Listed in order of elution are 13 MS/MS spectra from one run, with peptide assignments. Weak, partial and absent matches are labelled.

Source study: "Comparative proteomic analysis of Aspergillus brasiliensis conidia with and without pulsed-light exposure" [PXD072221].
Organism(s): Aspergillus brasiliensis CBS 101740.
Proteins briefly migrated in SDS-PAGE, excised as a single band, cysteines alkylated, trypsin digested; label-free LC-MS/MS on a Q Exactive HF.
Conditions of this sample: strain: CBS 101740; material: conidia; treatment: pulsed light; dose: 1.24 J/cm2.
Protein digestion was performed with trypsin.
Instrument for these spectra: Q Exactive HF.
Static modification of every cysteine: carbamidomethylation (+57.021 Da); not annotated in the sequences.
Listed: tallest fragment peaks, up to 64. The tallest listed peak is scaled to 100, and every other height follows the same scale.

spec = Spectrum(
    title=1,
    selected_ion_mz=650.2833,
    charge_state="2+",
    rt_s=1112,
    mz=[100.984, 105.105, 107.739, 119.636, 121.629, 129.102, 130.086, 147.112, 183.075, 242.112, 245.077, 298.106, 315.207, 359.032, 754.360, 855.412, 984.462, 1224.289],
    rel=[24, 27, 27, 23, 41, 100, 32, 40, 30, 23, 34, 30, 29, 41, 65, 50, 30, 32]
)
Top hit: EADETYDTVEK
How sure: probable, 90%
Modified residues: none
Calculated mass: 1298.5514 Da
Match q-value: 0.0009
From protein: PH domain-containing protein (ASPBRDRAFT_53404, A0A1L9UNP8)
Organism: Aspergillus brasiliensis
Labelled peaks: 129.10 (y(1)-H2O), 130.09 (y(1)-NH3), 147.11 (y(1)), 183.08 (b(2)-H2O), 245.08 (internal DE), 298.11 (b(3)-H2O), 754.36 (y(6)), 855.41 (y(7)), 984.46 (y(8))

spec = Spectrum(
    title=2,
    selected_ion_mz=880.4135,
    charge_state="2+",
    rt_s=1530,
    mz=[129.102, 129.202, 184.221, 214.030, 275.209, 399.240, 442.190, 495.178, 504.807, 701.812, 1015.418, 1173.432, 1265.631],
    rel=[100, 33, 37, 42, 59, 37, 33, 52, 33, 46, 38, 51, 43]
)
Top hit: (+42.01)-ADEHYNAEEAAEIKK
How sure: uncertain, 60%
Labelled peaks: 129.10 (y(1)-H2O), 275.21 (y(2)), 495.18 (b(4)), 1265.63 (y(11))

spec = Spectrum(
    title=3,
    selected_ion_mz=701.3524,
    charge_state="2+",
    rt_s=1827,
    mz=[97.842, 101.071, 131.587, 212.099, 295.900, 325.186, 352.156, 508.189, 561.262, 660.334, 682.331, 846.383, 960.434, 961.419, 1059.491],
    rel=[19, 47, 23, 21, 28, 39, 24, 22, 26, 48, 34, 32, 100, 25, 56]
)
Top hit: LTQVNADVADAER
How sure: probable, 90%
Modified residues: none
Calculated mass: 1400.6896 Da
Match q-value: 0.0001
From protein: PX domain-containing protein (ASPBRDRAFT_119003, A0A1L9USH8)
Organism: Aspergillus brasiliensis
Labelled peaks: 101.07 (immonium Q), 325.19 (b(3)-H2O), 561.26 (y(5)), 660.33 (y(6)), 846.38 (y(8)), 960.43 (y(9)), 1059.49 (y(10))

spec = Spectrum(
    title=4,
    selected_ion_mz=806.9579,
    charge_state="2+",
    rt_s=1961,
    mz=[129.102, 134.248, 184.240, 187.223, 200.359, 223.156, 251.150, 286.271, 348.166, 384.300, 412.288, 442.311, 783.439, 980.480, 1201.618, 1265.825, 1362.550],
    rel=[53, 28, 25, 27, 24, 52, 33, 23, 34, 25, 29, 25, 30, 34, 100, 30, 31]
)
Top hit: KLGLPASYHEGLTVK
How sure: uncertain, 60%
Labelled peaks: 129.10 (y(1)-H2O), 384.30 (a(4)), 412.29 (b(4)), 442.31 (y(4)-H2O), 783.44 (y(7)), 1201.62 (y(11))

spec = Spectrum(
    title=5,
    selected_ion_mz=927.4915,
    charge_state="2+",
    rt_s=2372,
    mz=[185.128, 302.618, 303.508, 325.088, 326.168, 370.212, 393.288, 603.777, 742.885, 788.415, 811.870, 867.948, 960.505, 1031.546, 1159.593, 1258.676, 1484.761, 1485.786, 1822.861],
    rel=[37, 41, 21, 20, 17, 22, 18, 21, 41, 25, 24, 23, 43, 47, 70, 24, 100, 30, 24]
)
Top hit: LAGQPEVQATASGQEVIR
How sure: probable, 90%
Modified residues: none
Calculated mass: 1852.9643 Da
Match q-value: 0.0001
From protein: Nucleic acid-binding protein (ASPBRDRAFT_46734, A0A1L9UA83)
Organism: Aspergillus brasiliensis
Labelled peaks: 185.13 (b(2)), 326.17 (internal PEV), 370.21 (b(4)), 742.89 (y(14)++), 788.42 (y(7)), 960.51 (y(9)), 1031.55 (y(10)), 1159.59 (y(11)), 1258.68 (y(12)), 1484.76 (y(14))

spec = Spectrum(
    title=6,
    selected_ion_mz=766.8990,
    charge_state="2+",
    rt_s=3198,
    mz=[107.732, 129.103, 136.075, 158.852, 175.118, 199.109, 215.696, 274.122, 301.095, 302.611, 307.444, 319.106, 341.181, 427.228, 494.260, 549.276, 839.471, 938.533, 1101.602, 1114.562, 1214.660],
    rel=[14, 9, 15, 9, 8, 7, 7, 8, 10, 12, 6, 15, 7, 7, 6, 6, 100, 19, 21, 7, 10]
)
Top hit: ASCLYVPIANPATR
How sure: probable, 90%
Modified residues: only the fixed ones
Calculated mass: 1531.7817 Da
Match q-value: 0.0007
From protein: Pre-mRNA-splicing ATP-dependent RNA helicase PRP28 (ASPBRDRAFT_55768, A0A1L9UHM7)
Organism: Aspergillus brasiliensis
Labelled peaks: 136.08 (immonium Y), 175.12 (y(1)), 274.12 (internal CL), 301.10 (b(3)-H2O), 319.11 (b(3)), 427.23 (y(4)-NH3), 839.47 (y(8)), 938.53 (y(9)), 1101.60 (y(10))

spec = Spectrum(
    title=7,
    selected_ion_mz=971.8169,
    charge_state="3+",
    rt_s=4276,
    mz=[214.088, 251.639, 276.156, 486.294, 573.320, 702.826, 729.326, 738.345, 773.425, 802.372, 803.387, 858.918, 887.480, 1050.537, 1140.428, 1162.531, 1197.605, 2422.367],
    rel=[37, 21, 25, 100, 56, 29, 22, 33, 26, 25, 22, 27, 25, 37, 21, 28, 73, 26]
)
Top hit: ALSDKFSEHFNQAQLFYNSLSPIEK
How sure: probable, 90%
Modified residues: none
Calculated mass: 2912.4345 Da
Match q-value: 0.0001
From protein: Catalase (ASPBRDRAFT_35995, A0A1L9UYS1)
Organism: Aspergillus brasiliensis
Labelled peaks: 276.16 (y(2)), 486.29 (y(4)), 573.32 (y(5)), 702.83 (b(12)++), 738.35 (b(13)++), 773.43 (y(7)), 802.37 (b(14)++), 858.92 (b(15)++), 887.48 (y(8)), 1050.54 (y(9)), 1162.53 (b(10)), 1197.61 (y(10))

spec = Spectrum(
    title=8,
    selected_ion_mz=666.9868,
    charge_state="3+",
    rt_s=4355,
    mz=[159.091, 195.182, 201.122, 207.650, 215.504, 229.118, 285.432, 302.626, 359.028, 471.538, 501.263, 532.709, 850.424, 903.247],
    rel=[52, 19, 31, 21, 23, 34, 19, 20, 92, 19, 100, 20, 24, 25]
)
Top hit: VELSADGGFSWYSVPQEK
How sure: uncertain, 60%
Labelled peaks: 159.09 (immonium W), 201.12 (a(2)), 229.12 (b(2)), 501.26 (y(4)), 850.42 (y(7))

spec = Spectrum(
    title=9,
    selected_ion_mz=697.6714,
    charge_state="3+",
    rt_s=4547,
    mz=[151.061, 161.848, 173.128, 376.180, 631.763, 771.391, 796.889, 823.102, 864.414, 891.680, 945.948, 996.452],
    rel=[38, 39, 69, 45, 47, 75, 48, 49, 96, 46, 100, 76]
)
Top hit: VTYADFAIYQIMDNDRR
How sure: probable, 90%
Modified residues: none
Calculated mass: 2089.9891 Da
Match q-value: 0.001
From protein: Glutathione S-transferase (ASPBRDRAFT_126401, A0A1L9UJC9)
Organism: Aspergillus brasiliensis
Labelled peaks: 173.13 (a(2)), 771.39 (y(12)++), 864.41 (y(14)++), 945.95 (y(15)++), 996.45 (y(16)++)

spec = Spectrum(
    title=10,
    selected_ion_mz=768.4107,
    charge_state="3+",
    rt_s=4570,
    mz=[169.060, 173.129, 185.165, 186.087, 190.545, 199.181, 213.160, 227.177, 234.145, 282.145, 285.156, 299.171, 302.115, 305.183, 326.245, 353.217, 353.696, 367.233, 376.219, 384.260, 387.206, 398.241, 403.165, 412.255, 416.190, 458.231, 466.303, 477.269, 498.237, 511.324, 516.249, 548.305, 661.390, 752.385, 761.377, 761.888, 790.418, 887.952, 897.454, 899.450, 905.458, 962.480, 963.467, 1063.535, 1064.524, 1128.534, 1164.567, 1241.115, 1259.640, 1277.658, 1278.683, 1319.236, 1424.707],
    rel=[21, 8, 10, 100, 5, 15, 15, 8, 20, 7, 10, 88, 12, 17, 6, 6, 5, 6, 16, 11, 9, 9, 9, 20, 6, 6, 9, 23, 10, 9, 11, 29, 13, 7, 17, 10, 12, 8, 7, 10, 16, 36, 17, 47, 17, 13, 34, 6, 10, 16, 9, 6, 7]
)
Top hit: GQLIVLTGPM(+15.99)LTTGDELATAASK
How sure: secure, 99%
Modified residues: oxidation on M10
Calculated mass: 2302.2090 Da
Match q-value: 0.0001
From protein: NmrA-like domain-containing protein (ASPBRDRAFT_208055, A0A1L9UF33)
Organism: Aspergillus brasiliensis
Labelled peaks: 169.06 (b(2)-NH3), 185.17 (internal IV-CO), 186.09 (b(2)), 199.18 (internal LI-CO), 213.16 (internal IV), 227.18 (internal LI), 234.15 (y(2)), 282.15 (b(3)-NH3), 299.17 (b(3)), 302.12 (internal GPM(+15.99)), 305.18 (y(3)), 326.25 (internal LIV), 376.22 (y(4)), 384.26 (a(4)), 387.21 (y(8)-NH3++), 403.17 (internal TGPM(+15.99)), 412.26 (b(4)), 477.27 (y(5)), 511.32 (b(5)), 548.31 (y(6)), 661.39 (y(7)), 752.39 (y(15)-H2O++), 761.38 (y(15)++), 790.42 (y(8)), 887.95 (y(18)-H2O++), 905.46 (y(9)), 962.48 (y(10)), 1063.54 (y(11)), 1164.57 (y(12)), 1259.64 (y(13)-H2O), 1277.66 (y(13)), 1424.71 (y(14))

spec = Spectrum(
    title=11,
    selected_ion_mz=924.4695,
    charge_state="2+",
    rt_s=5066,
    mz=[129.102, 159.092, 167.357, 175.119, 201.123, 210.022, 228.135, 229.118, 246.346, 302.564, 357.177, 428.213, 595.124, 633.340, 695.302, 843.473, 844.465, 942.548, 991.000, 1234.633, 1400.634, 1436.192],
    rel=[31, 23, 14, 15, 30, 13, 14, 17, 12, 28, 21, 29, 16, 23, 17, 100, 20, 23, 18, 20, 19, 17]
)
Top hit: DIQAWEYVPLGPFNAK
How sure: probable, 90%
Modified residues: none
Calculated mass: 1846.9254 Da
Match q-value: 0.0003
From protein: Fumarylacetoacetase (ASPBRDRAFT_25267, A0A1L9V109)
Organism: Aspergillus brasiliensis
Labelled peaks: 129.10 (y(1)-H2O), 159.09 (immonium W), 201.12 (a(2)), 229.12 (b(2)), 357.18 (b(3)), 428.21 (b(4)), 633.34 (y(6)), 843.47 (y(8)), 942.55 (y(9)), 1234.63 (y(11))

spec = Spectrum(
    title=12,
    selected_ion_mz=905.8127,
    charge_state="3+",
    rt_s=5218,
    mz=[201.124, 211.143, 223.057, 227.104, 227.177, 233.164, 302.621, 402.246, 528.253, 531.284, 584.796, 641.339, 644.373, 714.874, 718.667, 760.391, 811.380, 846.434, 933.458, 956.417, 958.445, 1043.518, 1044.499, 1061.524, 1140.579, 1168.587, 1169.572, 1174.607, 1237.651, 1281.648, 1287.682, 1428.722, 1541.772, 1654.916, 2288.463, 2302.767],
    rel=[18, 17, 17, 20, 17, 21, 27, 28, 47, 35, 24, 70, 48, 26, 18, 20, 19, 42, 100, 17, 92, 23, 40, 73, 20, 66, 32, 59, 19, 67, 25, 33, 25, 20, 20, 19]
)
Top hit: EVDRDTLEPILFLLQSSDIEVQR
How sure: secure, 99%
Modified residues: none
Calculated mass: 2714.4127 Da
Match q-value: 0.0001
From protein: Vacuolar protein 8 (ASPBRDRAFT_24913, A0A1L9UZS1)
Organism: Aspergillus brasiliensis
Labelled peaks: 201.12 (a(2)), 211.14 (internal PI), 227.10 (internal EP), 227.18 (internal IL), 402.25 (y(3)), 528.25 (b(9)++), 531.28 (y(4)), 584.80 (b(10)++), 641.34 (b(11)++), 644.37 (y(5)), 714.87 (b(12)++), 846.43 (y(7)), 933.46 (y(8)), 958.45 (b(8)), 1043.52 (y(9)-H2O), 1044.50 (y(9)-NH3), 1061.52 (y(9)), 1168.59 (b(10)), 1174.61 (y(10)), 1281.65 (b(11)), 1287.68 (y(11)), 1428.72 (b(12)), 1654.92 (b(14))

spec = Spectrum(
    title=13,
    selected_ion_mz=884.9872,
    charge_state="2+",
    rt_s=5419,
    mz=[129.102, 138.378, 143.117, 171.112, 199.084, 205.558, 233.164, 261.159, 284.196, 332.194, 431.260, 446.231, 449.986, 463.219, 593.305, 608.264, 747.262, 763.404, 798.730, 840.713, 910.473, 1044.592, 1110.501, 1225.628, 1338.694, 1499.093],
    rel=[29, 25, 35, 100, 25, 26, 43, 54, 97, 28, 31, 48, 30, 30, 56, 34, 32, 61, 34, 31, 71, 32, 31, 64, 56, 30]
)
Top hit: AVLFLSDIFGLFNNAK
How sure: secure, 99%
Modified residues: none
Calculated mass: 1767.9560 Da
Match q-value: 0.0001
From protein: Dienelactone hydrolase domain-containing protein (ASPBRDRAFT_40883, A0A1L9UNG7)
Organism: Aspergillus brasiliensis
Labelled peaks: 129.10 (y(1)-H2O), 143.12 (a(2)), 171.11 (b(2)), 233.16 (internal LF-CO), 261.16 (internal LF), 284.20 (b(3)), 332.19 (y(3)), 431.26 (b(4)), 446.23 (y(4)), 463.22 (internal FLSD), 593.31 (y(5)), 763.40 (y(7)), 910.47 (y(8)), 1225.63 (y(11)), 1338.69 (y(12))